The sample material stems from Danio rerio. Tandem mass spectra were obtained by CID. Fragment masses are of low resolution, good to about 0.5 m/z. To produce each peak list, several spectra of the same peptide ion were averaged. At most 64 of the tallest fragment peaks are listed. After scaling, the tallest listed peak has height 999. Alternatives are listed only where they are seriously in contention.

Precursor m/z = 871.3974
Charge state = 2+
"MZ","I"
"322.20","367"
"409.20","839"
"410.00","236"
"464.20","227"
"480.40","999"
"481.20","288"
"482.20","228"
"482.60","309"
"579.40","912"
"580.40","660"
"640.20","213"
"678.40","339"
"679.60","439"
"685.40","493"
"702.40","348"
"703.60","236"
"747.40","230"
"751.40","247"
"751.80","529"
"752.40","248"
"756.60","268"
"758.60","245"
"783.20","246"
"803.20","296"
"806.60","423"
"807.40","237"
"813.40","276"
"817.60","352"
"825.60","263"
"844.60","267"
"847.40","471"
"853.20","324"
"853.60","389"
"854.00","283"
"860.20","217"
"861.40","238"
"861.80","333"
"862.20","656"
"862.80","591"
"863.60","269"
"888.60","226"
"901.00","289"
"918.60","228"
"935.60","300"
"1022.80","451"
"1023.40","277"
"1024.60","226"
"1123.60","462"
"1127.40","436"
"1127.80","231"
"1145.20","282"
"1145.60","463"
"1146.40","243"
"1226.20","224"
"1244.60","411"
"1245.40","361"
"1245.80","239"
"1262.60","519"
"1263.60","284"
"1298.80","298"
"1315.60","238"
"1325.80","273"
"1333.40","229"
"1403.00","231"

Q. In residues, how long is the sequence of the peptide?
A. 16 residues long.

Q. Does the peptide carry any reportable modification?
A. Negative.

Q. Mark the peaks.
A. y2 (322.20); y3 (409.20); y4 (480.40); y5 (579.40); y6 (678.40); y7 (806.60); y8 (935.60); y10 (1123.60); y12 (1325.80); y14^2 (756.60); b12 (1262.60); b7-H2O (702.40); b12-H2O (1244.60); b13-H2O (1315.60); precursor-H2O^2 (862.20); y4 M+1 (481.20); b12-H2O M+1 (1245.40); b12 M+1 (1263.60)

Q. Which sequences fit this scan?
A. ETGESDTSEQVVASFR
Assignment confidence: 0.99

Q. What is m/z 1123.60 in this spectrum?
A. m/z 1123.60 is y10: the last 10 residues (TSEQVVASFR), charge 1+.

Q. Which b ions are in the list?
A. b12.

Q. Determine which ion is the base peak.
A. m/z 480.40 is identified as y4, representing the last 4 residues (ASFR), charge 1+.